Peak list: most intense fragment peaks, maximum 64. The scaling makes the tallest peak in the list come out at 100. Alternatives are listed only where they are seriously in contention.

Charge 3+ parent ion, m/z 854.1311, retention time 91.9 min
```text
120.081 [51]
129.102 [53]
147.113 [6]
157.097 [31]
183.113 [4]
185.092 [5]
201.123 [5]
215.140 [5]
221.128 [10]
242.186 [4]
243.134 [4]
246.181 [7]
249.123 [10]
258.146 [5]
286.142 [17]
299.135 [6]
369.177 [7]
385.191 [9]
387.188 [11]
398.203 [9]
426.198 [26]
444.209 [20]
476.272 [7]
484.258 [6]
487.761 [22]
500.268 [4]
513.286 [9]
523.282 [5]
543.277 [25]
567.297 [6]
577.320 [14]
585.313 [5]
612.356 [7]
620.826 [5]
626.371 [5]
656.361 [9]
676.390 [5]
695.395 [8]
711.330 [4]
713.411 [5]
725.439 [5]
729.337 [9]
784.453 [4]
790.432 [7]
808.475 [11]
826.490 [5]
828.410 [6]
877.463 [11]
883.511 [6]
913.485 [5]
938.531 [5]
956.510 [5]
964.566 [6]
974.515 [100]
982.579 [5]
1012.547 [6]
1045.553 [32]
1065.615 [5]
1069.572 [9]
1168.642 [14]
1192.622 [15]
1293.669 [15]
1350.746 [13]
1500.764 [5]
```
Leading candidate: (carb)-IETGVLKPGMVVTFAPSNVTTEVK (0.90)
Chemical formula: C114H190N28O36S
Precursor error: +3.8 ppm
Matched intensity: 82%
Backbone bonds with an ion: 21 of 23
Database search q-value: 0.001
Protein match: Elongation factor 1-alpha (TEF1, A0ABP0B477)
Residues: 266-289
Measured neutral mass: 2559.371 Da
Order taken from the database: P8-G9, T21-E22
Interpreted peaks: 120.081 F immonium | 129.102 a1 | 147.113 y1 | 157.097 b1 | 183.113 VT-H2O internal | 185.092 PS internal | 201.123 VT internal | 221.128 TF-CO internal | 242.186 LK internal | 246.181 y2 | 249.123 TF internal | 258.146 a2 | 286.142 b2 | 299.135 PSN internal | 369.177 b3-H2O | 385.191 PGMV internal | 387.188 b3 | 398.203 PSNV internal | 426.198 b4-H2O | 444.209 b4 | 476.272 y4 | 484.258 PGMVV internal | 487.761 y9++ | 523.282 y10++ | 543.277 b5 | 577.320 y5 | 656.361 b6 | 676.390 y6 | 784.453 b7 | 790.432 y7 | 877.463 y8 | 938.531 b9 | 956.510 y9-H2O | 974.515 y9 | 1045.553 y10 | 1069.572 b10 | 1168.642 b11 | 1192.622 y11 | 1293.669 y12 | 1350.746 b13-H2O

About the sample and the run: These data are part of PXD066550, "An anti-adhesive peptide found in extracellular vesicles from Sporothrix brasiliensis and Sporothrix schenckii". The sample originates from Sporothrix sp. Proteins were proteolysed with trypsin. Note that the data were acquired on Orbitrap Exploris 480 with HCD fragmentation.